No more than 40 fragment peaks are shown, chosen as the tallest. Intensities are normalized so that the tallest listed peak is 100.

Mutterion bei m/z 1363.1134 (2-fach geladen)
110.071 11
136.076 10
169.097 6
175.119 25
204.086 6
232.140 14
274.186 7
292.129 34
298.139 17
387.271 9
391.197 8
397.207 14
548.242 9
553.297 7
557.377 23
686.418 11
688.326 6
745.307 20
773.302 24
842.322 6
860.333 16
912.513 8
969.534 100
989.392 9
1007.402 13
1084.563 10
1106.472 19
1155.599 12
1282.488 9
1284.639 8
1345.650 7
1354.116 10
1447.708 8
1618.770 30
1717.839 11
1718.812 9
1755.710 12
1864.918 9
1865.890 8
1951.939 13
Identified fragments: 175.12 (y1 +R), 232.14 (y2 +G), 548.24 (y5 +NSD), 1282.49 (y11), 292.13 (b2 +YQ), 391.20 (b3 +V), 688.33 (b6 +PAE), 298.14 (int. PAE), 397.21 (int. VPAE), 553.30 (int. PAEVGV), 136.08 (imm. Y)
What it could be:
1. YQVPAEVGVQSWVTDQQM[Oxidation]DNSDGR	90%
Monoisotopic mass: 2724.2086 Da
Explained intensity: 26%
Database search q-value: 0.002
Neutral mass: 2724.212 Da
Stretches of unproven order: Y1-Q2, P4-E6, V7-V13, T14-D19, N20-D22

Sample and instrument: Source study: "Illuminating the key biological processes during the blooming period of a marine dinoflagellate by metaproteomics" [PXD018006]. Organism(s): Prorocentrum donghaiense. Cleavage enzyme: trypsin. MS instrument: Q Exactive HF | fragmentation: HCD.